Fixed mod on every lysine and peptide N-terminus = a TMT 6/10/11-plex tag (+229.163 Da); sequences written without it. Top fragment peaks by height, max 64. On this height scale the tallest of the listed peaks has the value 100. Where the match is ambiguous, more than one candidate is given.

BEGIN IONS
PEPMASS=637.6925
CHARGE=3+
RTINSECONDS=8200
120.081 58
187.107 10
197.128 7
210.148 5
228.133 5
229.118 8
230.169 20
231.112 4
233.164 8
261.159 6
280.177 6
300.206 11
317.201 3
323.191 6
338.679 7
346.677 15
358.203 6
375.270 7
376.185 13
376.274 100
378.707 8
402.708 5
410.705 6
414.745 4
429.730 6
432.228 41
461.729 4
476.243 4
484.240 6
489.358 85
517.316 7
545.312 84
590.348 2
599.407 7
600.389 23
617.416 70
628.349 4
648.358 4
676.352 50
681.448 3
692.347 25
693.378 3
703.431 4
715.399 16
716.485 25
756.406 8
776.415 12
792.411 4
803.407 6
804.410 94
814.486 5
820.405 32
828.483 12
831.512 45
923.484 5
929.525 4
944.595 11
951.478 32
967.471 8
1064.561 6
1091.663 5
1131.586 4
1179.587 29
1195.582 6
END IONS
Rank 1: SDIM(+15.99)QFLDVQLK
Probability: 99%
Mods: oxidation on M4
Theoretical neutral mass: 1910.0589 Da
Precursor neutral mass: 1910.056 Da
Stretches of unproven order: none
Explained peaks: 376.274 is y1, 489.358 is y2, 617.416 is y3, 716.485 is y4, 831.512 is y5, 944.595 is y6, 1091.663 is y7, 317.201 is b1, 432.228 is b2, 545.312 is b3, 692.347 is b4, 820.405 is b5, 967.471 is b6, 1195.582 is b8, 599.407 is y3-H2O, 600.389 is y3-NH3, 814.486 is y5-NH3, 628.349 is b4-CH4SO, 756.406 is b5-CH4SO, 1131.586 is b8-CH4SO, 517.316 is a3, 792.411 is a5, 228.133 is internal VQ, 229.118 is internal DI, 233.164 is internal FL-CO, 261.159 is internal FL, 376.185 is internal FLD, 120.081 is immonium F, 230.169 is tag ion

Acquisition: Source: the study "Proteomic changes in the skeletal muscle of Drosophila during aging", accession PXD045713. The origin of the sample is Drosophila melanogaster. Proteins were digested with trypsin. Note that the data were acquired on Orbitrap Fusion with HCD fragmentation.